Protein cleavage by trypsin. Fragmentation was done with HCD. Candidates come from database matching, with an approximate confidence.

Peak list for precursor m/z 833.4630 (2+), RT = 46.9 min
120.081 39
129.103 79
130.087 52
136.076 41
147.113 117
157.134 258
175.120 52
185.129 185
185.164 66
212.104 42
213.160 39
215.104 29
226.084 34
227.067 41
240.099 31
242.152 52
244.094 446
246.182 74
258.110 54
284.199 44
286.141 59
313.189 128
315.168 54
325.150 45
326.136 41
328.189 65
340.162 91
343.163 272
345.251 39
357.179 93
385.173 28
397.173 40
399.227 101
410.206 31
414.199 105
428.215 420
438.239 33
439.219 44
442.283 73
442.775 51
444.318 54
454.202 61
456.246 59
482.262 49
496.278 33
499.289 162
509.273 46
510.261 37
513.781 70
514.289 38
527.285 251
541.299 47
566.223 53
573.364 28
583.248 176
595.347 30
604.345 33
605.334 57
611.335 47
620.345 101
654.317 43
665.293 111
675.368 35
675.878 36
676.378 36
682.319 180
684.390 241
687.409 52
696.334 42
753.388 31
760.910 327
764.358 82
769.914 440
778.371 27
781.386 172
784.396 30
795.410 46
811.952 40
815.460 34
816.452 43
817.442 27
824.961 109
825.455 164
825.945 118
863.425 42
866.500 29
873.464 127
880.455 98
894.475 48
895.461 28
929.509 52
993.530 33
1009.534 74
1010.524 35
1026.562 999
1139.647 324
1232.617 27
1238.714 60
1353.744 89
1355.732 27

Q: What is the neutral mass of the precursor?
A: The m/z less the proton mass (1.00728), all multiplied by 2, is 1664.911 Da.

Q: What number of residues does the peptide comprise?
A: Residues: 15.

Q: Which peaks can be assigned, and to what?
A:
129.10	y1-H2O
130.09	y1-NH3
147.11	y1
157.13	a2
185.13	b2
246.18	y2
313.19	b3
328.19	internal-DVL
340.16	internal-PNQ
343.16	internal-QDV
345.25	y3
357.18	internal-IQD
399.23	y7-H2O^2
410.21	b4-H2O
428.22	b4
444.32	y4
456.25	internal-IQDV
499.29	a5
509.27	b5-H2O
510.26	b5-NH3
513.78	y9^2
527.29	b5
573.36	y5
583.25	internal-PNQNE
682.32	internal-PNQNEV
687.41	y6
815.46	y7
929.51	y8
1009.53	y9-NH3
1026.56	y9
1139.65	y10
1238.71	y11
1353.74	y12

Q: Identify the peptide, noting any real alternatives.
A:
1. AIQDVLPNQNEVVVK, 0.99

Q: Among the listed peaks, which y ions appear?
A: y1, y2, y3, y4, y5, y6, y7, y8, y9, y10, y11 and y12.

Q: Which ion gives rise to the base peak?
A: For m/z 1026.562, the assignment is y9: the last 9 residues (PNQNEVVVK), charge 1+.